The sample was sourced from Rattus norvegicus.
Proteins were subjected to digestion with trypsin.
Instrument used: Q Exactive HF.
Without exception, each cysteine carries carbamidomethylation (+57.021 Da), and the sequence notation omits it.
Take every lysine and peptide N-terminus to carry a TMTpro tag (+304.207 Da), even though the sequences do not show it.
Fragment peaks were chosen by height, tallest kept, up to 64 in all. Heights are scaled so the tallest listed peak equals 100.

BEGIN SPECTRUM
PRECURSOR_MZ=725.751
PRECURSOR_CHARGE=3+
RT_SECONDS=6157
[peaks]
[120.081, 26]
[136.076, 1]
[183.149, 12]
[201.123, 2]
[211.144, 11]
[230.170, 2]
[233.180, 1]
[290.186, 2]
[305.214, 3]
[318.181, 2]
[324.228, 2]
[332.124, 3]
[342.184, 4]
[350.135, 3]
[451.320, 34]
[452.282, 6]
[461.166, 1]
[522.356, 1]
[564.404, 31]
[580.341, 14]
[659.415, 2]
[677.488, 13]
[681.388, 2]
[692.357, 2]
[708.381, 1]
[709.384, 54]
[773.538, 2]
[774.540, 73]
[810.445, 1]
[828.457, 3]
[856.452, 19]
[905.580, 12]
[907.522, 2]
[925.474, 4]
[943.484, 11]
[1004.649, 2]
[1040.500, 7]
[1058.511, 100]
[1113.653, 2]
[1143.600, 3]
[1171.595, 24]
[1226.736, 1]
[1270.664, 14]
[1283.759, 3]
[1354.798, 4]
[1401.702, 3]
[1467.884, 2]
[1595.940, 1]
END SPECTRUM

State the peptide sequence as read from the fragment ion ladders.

From precursor m/z 725.751 and charge 3+, the neutral mass comes to 2174.231 Da.

y series, read from the C-terminus, starting from water plus a proton (19.018):
y1 451.320: +432.302 = K(+304.21)
y2 564.404: +113.084 = L/I
y3 677.488: +113.084 = L/I
y4 774.540: +97.052 = P
y5 905.580: +131.040 = M
y6 1004.649: +99.069 = V
From the final y ion to the full peptide (MH+): 1170.59 = a gap, left open

With a proton (1.007) as the starting point, the b ladder from the N-terminus reads:
b1 452.282: +451.275 = F with the terminal +304.21
b2 580.341: +128.059 = Q
b3 709.384: +129.043 = E
b4 856.452: +147.068 = F
b5 943.484: +87.032 = S
b6 1058.511: +115.027 = D
b7 1171.595: +113.084 = L/I
b8 1270.664: +99.069 = V
b9 1401.702: +131.038 = M

The match is the peptide FQEFSDIVMPLIK. Its calculated mass is 2174.231 Da. The masses do not tell L from I, so that choice is not read from the ladders.

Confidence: confident, 99%
Assignments:
451.320 → y1
564.404 → y2
677.488 → y3
774.540 → y4
905.580 → y5
1004.649 → y6
452.282 → b1
580.341 → b2
709.384 → b3
856.452 → b4
943.484 → b5
1058.511 → b6
1171.595 → b7
1270.664 → b8
1401.702 → b9
692.357 → b3-NH3
925.474 → b5-H2O
1040.500 → b6-H2O
681.388 → a3
828.457 → a4
1143.600 → a7
183.149 → internal-PL-CO
211.144 → internal-PL
324.228 → internal-PLI
332.124 → internal-FSD-H2O
342.184 → internal-MPL
350.135 → internal-FSD
120.081 → F immonium
305.214 → tag ion